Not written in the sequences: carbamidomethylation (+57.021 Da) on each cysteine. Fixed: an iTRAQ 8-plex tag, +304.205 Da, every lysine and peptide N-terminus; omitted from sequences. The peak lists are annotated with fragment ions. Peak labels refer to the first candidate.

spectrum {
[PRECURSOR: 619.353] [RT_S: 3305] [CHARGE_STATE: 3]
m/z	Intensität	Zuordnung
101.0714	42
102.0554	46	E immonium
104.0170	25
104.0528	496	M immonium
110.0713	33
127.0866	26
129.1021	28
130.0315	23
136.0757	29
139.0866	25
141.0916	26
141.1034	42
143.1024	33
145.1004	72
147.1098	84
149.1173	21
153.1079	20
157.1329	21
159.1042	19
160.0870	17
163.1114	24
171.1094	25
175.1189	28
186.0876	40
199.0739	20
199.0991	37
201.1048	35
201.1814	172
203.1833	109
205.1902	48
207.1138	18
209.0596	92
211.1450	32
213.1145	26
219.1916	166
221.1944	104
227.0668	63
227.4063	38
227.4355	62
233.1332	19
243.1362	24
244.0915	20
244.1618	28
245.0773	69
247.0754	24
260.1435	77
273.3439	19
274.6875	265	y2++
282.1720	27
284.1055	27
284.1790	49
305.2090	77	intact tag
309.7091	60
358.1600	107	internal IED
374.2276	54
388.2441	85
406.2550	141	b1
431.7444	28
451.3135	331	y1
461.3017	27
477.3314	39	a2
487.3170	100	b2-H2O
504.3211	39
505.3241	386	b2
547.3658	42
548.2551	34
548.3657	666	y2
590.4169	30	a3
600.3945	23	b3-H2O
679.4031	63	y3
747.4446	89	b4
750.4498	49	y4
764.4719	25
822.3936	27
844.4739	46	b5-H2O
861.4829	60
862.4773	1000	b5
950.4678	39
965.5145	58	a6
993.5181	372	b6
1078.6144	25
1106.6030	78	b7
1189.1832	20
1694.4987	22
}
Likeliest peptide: TVIEDMLAMPK, 99%
Molecular formula: C68[13C]14H142N18[15N]2O23S2
Explained intensity: 62%
Bond coverage: 9 of 10
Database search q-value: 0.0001
Residues whose order the peaks leave open: I3-E4

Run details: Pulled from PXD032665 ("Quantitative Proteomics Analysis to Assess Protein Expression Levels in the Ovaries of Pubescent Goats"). Derived from Capra hircus. Experimental condition: strain: Anhui white goat; material: ovary; itraq mix: prepubertal and pubertal ovaries. Protein cleavage by trypsin. Measurements were performed with Q Exactive HF as the instrument.